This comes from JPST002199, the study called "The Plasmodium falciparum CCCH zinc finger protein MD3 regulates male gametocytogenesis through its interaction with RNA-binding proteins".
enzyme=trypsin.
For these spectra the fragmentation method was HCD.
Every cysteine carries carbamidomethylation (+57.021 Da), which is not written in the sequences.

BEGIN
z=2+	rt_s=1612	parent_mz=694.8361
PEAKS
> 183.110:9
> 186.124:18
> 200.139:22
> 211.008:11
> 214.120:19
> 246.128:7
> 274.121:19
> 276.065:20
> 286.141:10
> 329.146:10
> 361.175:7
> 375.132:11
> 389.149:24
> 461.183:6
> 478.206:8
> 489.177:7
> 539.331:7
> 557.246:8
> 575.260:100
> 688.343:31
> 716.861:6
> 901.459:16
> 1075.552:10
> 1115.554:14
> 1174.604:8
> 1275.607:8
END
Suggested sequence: ICDVNVLPCNGK
Reliability: 0.99
PTMs: only the fixed ones
Formula: C57H97N17O19S2
Calculated mass: 1387.6588 Da
Matched intensity: 74%
Bond coverage: 6 of 11
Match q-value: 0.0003
Measured neutral mass: 1387.658 Da
Residues whose order the peaks leave open: I1-C2, N5-V6, C9-K12
Fragment matches: 575.260 -> y5; 688.343 -> y6; 389.149 -> b3; 276.065 -> CD internal; 274.121 -> b2; 214.120 -> VN internal; 186.124 -> y2-H2O; 901.459 -> y8; 1115.554 -> y10; 375.132 -> CDV internal; 329.146 -> DVN internal; 478.206 -> y4; 489.177 -> CDVN internal; 246.128 -> a2; 461.183 -> y4-NH3